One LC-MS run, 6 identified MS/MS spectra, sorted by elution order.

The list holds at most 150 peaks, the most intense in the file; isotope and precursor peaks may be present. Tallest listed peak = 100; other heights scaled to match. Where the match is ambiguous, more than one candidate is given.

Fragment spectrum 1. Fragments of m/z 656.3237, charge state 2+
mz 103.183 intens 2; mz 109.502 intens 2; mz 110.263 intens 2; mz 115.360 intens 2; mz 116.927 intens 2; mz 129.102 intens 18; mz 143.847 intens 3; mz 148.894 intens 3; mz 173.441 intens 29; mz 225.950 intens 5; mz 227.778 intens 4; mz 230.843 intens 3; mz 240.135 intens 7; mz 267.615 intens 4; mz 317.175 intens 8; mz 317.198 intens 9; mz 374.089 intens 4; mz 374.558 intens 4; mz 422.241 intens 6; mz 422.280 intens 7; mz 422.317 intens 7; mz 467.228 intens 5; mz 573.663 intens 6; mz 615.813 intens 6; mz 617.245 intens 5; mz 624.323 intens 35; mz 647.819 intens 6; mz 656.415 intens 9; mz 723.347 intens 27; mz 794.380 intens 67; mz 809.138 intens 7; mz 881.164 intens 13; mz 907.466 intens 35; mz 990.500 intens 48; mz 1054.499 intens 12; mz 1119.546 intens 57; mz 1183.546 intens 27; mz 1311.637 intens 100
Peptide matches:
#1 KEM(+15.99)IAQQREY [firm, 99%]
Monoisotopic mass: 1310.6289 Da
Bond coverage: 6 of 9
Order taken from the database: R8-Y10
Explained peaks: 1311.64 precursor, 794.38 y6, 1119.55 y9-CH4SO, 990.50 y8-CH4SO, 907.47 y7, 624.32 precursor-CH4SO++, 723.35 y5, 1183.55 y9, 1054.50 y8, 240.14 b2-H2O, 647.82 precursor-NH3++, 467.23 y3

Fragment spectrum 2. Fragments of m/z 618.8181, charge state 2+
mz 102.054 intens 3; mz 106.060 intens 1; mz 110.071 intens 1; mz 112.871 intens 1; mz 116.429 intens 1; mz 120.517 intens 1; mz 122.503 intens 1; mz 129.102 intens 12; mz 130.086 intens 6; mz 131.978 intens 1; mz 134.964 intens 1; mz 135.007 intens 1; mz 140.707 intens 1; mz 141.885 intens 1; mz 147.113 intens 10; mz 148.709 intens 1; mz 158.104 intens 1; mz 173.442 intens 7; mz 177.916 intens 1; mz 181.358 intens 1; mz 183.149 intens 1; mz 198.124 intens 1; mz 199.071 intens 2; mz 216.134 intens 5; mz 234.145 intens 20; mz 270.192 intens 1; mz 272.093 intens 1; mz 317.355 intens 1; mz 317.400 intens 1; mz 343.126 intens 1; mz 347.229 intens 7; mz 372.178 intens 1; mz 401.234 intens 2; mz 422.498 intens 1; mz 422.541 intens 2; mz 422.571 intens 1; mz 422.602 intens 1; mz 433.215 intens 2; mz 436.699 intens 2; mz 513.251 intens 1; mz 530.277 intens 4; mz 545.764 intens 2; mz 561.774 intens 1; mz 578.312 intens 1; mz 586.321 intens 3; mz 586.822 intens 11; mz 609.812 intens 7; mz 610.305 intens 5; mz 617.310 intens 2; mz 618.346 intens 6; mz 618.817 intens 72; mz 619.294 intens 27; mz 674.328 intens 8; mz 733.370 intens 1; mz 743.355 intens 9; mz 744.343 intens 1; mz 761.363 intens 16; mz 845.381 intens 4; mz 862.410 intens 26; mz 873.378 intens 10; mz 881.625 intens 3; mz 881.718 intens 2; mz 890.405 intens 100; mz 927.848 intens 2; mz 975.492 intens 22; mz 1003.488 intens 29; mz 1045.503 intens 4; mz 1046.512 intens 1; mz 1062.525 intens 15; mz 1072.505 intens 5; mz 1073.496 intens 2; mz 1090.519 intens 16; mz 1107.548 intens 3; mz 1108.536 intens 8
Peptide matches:
#1 RIMESGSELSK [firm, 99%]
Monoisotopic mass: 1235.6180 Da
Bond coverage: 8 of 10
Order taken from the database: R1-I2, S5-G6
Explained peaks: 890.41 b8, 618.82 precursor++, 1003.49 b9, 862.41 a8, 975.49 a9, 234.15 y2, 1090.52 b10, 761.36 b7, 1062.53 a10, 129.10 y1-H2O, 873.38 b8-NH3, 147.11 y1, 743.36 b7-H2O, 674.33 b6, 609.81 precursor-H2O++, 347.23 y3, 130.09 y1-NH3, 610.31 precursor-NH3++, 1072.51 b10-H2O, 216.13 y2-H2O, 530.28 b4, 102.05 imm E, 545.76 b10++, 401.23 b3, 436.70 b8-H2O++, 733.37 a7, 744.34 b7-NH3, 372.18 b7-H2O++, 513.25 b4-NH3, 270.19 b2

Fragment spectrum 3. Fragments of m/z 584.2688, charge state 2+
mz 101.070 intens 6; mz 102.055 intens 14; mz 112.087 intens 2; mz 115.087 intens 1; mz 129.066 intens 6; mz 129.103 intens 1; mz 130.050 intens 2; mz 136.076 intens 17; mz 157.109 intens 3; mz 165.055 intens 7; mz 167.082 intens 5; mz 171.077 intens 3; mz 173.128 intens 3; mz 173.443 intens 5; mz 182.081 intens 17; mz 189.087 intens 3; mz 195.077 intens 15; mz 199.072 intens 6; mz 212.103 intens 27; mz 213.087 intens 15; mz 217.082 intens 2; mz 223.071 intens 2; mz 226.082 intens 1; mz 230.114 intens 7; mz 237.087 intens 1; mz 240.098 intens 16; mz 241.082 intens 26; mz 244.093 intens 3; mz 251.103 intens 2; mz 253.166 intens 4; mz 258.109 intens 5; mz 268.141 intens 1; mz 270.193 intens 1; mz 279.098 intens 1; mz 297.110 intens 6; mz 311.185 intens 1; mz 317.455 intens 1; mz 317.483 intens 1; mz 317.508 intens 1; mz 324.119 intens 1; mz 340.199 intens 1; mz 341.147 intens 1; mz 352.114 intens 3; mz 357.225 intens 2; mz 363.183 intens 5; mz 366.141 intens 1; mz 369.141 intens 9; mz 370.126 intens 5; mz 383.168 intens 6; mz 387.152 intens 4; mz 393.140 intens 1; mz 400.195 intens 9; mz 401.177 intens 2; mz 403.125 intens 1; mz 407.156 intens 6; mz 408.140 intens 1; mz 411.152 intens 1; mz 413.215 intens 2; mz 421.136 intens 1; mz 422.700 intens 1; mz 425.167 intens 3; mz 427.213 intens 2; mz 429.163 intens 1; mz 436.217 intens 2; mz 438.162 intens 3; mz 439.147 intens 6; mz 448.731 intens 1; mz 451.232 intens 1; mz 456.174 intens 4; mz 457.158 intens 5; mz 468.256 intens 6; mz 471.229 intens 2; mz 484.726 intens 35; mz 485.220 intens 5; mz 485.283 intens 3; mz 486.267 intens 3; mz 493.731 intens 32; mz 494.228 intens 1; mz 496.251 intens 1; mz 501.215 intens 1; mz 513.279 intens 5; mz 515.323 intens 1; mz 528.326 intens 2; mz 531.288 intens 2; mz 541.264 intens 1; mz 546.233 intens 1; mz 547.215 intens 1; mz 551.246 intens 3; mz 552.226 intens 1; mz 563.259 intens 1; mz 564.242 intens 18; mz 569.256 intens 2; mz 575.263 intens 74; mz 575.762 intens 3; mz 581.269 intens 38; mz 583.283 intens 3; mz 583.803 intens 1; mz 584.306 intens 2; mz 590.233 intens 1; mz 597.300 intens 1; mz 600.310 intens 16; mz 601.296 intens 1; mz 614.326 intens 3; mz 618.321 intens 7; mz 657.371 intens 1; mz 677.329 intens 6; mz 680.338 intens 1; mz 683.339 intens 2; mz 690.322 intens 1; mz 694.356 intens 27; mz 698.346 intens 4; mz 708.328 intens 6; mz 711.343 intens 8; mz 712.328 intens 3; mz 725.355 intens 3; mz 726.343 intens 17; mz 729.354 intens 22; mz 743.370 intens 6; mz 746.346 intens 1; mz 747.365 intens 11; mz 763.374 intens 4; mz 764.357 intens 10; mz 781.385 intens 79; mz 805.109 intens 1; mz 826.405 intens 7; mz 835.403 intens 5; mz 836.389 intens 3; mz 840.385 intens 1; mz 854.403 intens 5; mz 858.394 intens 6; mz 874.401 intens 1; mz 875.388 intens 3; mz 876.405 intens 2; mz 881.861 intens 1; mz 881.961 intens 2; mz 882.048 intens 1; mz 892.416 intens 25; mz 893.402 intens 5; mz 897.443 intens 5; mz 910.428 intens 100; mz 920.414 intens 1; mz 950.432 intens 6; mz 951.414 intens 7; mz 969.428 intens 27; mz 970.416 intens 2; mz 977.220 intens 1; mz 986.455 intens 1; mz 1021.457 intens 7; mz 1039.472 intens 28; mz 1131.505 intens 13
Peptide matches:
#1 QEESLRQDY [firm, 99%]
Monoisotopic mass: 1166.5204 Da
Bond coverage: 8 of 8
Order taken from the database: none
Explained peaks: 910.43 y7, 781.39 y6, 575.26 precursor-H2O++, 581.27 y4, 484.73 b8-H2O++, 493.73 b8++, 1039.47 y8, 969.43 b8-NH3, 694.36 y5, 241.08 b2-NH3, 892.42 y7-H2O, 564.24 y4-NH3, 182.08 y1, 136.08 imm Y, 726.34 b6-NH3, 240.10 b2-H2O, 102.06 imm E, 764.36 y6-NH3, 400.20 int RQD, 369.14 b3-H2O, 230.11 a2, 1021.46 y8-H2O, 101.07 a1, 407.16 y3-H2O, 677.33 y5-NH3, 297.11 y2, 199.07 int ES-H2O, 743.37 b6, 893.40 y7-NH3, 513.28 int LRQD, 854.40 b7-NH3, 485.22 b8-NH3++, 258.11 b2, 457.16 b4-NH3, 370.13 b3-NH3, 363.18 b6-H2O++, 456.17 b4-H2O, 763.37 y6-H2O, 387.15 b3, 575.76 precursor-H2O++ isotope, 725.36 b6-H2O, 485.28 int SLRQ, 486.27 int ESLR, 244.09 int QD, 189.09 int ES-CO, 425.17 y3, 427.21 b7-H2O++, 436.22 b7++, 357.23 int SLR, 217.08 int ES, 569.26 b5-H2O, 112.09 imm R-NH3, 986.46 b8, 279.10 y2-H2O, 408.14 y3-NH3, 270.19 int LR, 563.26 y4-H2O

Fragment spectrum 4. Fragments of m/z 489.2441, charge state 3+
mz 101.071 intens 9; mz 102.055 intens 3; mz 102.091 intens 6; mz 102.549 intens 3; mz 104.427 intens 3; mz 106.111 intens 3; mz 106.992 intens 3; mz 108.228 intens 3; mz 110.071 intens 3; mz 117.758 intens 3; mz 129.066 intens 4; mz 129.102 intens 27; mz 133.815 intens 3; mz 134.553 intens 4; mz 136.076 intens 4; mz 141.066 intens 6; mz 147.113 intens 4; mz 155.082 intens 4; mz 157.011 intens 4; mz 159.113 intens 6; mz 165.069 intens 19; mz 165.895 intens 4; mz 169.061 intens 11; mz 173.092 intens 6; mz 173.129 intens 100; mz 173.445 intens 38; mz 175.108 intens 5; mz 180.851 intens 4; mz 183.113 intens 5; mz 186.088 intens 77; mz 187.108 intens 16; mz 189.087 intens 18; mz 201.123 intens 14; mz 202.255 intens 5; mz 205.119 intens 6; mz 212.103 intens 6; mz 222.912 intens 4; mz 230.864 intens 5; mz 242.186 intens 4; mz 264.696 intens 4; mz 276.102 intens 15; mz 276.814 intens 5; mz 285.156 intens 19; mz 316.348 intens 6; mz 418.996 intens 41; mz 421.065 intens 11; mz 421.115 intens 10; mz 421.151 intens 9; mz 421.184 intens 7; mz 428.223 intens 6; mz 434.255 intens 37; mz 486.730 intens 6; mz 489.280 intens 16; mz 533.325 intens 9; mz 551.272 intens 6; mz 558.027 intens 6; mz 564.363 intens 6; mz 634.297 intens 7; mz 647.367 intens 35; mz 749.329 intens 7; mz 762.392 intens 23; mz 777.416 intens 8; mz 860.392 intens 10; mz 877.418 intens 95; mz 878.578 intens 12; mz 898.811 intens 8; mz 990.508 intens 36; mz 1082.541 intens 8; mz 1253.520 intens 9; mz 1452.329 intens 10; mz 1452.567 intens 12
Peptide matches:
#1 SLM(+15.99)QIDDNVMRK [firm, 99%]
Monoisotopic mass: 1464.7065 Da
Bond coverage: 8 of 11
Order taken from the database: S1-L2, M3-Q4, M10-R11
Explained peaks: 173.13 a2, 877.42 y7, 434.26 y3, 990.51 y8, 647.37 y5, 129.10 y1-H2O, 762.39 y6, 276.10 int M(+15.99)Q, 201.12 b2, 860.39 y7-NH3, 101.07 imm Q, 533.33 y4, 551.27 y9-NH3++, 183.11 b2-H2O, 147.11 y1

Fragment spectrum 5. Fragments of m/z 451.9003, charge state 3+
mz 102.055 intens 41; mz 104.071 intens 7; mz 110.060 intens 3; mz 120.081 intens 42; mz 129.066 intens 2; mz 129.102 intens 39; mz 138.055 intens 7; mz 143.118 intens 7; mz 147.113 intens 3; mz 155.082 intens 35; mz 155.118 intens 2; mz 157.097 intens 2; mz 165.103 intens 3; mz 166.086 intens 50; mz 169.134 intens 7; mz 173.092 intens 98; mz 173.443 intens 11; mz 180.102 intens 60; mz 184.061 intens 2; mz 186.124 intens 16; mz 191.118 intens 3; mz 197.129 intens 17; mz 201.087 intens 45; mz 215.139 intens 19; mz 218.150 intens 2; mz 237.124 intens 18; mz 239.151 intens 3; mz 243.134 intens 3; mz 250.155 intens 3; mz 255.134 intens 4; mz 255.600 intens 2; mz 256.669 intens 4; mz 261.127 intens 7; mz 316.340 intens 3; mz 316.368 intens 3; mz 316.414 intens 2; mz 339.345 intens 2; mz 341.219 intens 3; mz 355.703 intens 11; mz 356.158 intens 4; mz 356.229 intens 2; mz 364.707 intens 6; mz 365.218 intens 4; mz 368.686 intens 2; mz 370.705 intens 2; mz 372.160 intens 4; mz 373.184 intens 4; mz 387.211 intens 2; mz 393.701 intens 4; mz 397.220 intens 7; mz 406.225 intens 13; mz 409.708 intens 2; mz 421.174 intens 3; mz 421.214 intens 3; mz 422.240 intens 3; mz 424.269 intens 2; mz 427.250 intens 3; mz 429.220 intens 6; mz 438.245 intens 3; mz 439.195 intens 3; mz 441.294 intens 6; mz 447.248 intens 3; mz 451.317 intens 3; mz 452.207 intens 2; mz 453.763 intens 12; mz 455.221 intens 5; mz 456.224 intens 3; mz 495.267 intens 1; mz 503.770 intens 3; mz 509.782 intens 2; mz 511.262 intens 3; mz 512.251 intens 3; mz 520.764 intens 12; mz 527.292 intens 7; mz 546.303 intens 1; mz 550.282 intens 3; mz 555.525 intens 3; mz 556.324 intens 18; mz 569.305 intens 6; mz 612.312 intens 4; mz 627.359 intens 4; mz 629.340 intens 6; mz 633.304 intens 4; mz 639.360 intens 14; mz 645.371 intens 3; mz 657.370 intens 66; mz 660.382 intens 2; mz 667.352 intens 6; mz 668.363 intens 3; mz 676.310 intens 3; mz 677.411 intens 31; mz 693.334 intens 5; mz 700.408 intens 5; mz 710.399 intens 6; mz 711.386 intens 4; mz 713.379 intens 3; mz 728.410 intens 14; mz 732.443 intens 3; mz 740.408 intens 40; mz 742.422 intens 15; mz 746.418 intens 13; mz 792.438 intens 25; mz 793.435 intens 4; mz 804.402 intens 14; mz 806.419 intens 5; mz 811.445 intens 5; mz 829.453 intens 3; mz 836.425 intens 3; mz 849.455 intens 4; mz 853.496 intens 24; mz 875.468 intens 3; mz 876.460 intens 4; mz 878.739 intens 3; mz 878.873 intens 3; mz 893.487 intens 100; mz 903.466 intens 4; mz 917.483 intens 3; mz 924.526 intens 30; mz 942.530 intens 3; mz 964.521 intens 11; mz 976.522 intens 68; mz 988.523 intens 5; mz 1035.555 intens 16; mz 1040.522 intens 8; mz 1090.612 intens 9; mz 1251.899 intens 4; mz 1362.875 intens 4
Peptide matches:
#1 AELM(+15.99)TDRVGKAF [firm, 99%]
Monoisotopic mass: 1352.6758 Da
Bond coverage: 9 of 11
Order taken from the database: A1-E2, R7-V8
Explained peaks: 893.49 y8, 173.09 a2, 976.52 y9-CH4SO, 166.09 y1, 201.09 b2, 120.08 imm F, 102.06 imm E, 677.41 y6, 792.44 y7, 237.12 y2, 520.76 y9++, 1040.52 y9, 441.29 int RVGK, 876.46 y8-NH3, 793.44 y7 isotope, 365.22 y3, 373.18 int TDR, 512.25 y9-NH3++, 550.28 b10-H2O++, 438.25 y8-H2O++, 447.25 y8++, 875.47 y8-H2O, 422.24 y4, 660.38 y6-NH3, 356.23 int VGKA

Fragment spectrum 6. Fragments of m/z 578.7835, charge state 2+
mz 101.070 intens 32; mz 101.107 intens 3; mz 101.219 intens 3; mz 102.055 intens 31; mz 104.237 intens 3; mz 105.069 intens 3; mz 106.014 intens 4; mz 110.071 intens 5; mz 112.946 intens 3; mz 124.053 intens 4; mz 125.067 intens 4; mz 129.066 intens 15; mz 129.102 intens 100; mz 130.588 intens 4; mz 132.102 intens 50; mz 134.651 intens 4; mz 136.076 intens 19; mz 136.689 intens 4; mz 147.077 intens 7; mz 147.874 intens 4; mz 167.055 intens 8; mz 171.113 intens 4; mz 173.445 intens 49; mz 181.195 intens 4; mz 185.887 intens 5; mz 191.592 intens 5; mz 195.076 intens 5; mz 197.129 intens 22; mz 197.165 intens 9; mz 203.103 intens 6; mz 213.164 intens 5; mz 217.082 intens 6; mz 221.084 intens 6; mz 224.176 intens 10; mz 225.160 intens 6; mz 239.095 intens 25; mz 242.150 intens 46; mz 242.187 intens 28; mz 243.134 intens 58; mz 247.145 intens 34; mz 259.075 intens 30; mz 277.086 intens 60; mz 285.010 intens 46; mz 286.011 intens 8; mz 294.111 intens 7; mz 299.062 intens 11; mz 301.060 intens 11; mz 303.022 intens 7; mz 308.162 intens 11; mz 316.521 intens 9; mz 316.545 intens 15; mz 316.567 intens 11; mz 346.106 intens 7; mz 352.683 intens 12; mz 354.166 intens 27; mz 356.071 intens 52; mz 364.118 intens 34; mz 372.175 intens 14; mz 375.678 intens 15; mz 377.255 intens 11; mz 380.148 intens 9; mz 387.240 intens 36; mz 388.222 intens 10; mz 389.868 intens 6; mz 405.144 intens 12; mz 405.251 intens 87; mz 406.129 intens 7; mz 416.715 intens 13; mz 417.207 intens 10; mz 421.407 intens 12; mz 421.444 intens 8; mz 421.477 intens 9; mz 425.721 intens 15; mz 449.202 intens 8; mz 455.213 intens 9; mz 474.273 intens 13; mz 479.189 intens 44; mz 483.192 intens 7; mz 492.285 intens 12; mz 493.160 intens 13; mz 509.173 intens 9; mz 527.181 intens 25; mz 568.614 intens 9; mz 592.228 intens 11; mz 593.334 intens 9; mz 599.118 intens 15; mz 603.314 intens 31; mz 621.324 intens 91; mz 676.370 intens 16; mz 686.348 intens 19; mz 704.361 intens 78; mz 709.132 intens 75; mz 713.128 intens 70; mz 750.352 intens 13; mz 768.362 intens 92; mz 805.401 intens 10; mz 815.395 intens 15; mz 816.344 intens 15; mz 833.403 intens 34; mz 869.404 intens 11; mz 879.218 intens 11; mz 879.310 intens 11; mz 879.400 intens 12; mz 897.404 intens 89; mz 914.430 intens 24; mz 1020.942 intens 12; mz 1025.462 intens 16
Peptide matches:
#1 KLYSEM(+15.99)EQL [firm, 99%]
Monoisotopic mass: 1155.5482 Da
Bond coverage: 7 of 8
Order taken from the database: K1-L2
Explained peaks: 768.36 b6, 621.32 b5, 897.40 b7, 405.25 b3, 704.36 b6-CH4SO, 243.13 y2-NH3, 132.10 y1, 242.15 y2-H2O, 387.24 b3-H2O, 833.40 b7-CH4SO, 364.12 int SEM(+15.99), 101.07 imm Q, 102.06 imm E, 603.31 b5-H2O, 242.19 b2, 527.18 int YSEM(+15.99), 136.08 imm Y, 1025.46 b8, 375.68 b6-H2O++, 372.18 y3-NH3, 750.35 b6-H2O, 474.27 b4-H2O, 493.16 int SEM(+15.99)E, 405.14 int M(+15.99)EQ, 879.40 b7-H2O, 492.29 b4, 377.26 a3, 869.40 a7, 388.22 b3-NH3, 224.18 b2-H2O, 593.33 a5, 380.15 int YSE, 449.20 b7++, 346.11 int SEM(+15.99)-H2O, 406.13 int EM(+15.99)E, 225.16 b2-NH3, 101.11 a1

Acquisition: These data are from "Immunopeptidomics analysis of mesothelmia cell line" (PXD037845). Biological source: Homo sapiens. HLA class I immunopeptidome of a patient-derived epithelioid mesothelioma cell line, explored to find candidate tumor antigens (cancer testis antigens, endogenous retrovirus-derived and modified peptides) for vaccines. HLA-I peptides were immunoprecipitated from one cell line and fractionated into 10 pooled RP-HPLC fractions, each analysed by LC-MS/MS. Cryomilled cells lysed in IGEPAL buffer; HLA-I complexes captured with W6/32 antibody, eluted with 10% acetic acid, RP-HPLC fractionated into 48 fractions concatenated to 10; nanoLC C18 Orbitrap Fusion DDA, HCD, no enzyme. Measurement was carried out with no protease digestion. Measurements were performed with Orbitrap Fusion as the instrument.